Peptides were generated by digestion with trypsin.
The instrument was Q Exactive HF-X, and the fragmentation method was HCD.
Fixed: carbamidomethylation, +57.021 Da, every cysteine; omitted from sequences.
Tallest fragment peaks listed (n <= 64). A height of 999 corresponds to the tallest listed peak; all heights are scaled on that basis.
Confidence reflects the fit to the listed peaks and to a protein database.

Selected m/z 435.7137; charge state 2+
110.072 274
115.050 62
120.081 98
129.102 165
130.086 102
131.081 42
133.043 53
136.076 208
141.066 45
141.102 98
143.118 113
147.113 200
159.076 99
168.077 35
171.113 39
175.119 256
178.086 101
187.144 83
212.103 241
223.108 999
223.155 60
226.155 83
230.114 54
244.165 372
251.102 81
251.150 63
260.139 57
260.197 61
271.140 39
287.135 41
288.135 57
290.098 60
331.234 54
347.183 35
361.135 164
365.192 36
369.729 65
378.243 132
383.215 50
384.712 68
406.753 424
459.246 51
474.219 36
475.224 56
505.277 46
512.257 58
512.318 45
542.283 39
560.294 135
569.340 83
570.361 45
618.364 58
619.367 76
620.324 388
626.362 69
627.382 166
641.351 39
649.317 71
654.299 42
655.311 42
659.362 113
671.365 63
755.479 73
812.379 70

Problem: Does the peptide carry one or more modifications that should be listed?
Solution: No modification to report.

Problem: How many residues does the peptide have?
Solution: 8 amino acid residues.

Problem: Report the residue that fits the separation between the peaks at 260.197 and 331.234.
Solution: The separation is 71.037, consistent with alanine (A) at residue mass 71.037.

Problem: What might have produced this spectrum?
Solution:
  SYSSDAIK (95%)

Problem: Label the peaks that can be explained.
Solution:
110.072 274 n/a
115.050 62 n/a
120.081 98 n/a
129.102 165 y1-H2O
130.086 102 y1-NH3
131.081 42 n/a
133.043 53 n/a
136.076 208 immonium Y
141.066 45 n/a
141.102 98 n/a
143.118 113 n/a
147.113 200 y1
159.076 99 n/a
168.077 35 n/a
171.113 39 n/a
175.119 256 n/a
178.086 101 n/a
187.144 83 n/a
212.103 241 n/a
223.108 999 a2
223.155 60 n/a
226.155 83 n/a
230.114 54 n/a
244.165 372 n/a
251.102 81 b2
251.150 63 n/a
260.139 57 n/a
260.197 61 y2
271.140 39 n/a
287.135 41 n/a
288.135 57 n/a
290.098 60 int. SSD
331.234 54 y3
347.183 35 n/a
361.135 164 int. SSDA
365.192 36 n/a
369.729 65 n/a
378.243 132 n/a
383.215 50 n/a
384.712 68 n/a
406.753 424 n/a
459.246 51 n/a
474.219 36 n/a
475.224 56 n/a
505.277 46 n/a
512.257 58 n/a
512.318 45 n/a
542.283 39 n/a
560.294 135 n/a
569.340 83 n/a
570.361 45 n/a
618.364 58 n/a
619.367 76 n/a
620.324 388 y6
626.362 69 n/a
627.382 166 n/a
641.351 39 n/a
649.317 71 n/a
654.299 42 n/a
655.311 42 n/a
659.362 113 n/a
671.365 63 n/a
755.479 73 n/a
812.379 70 n/a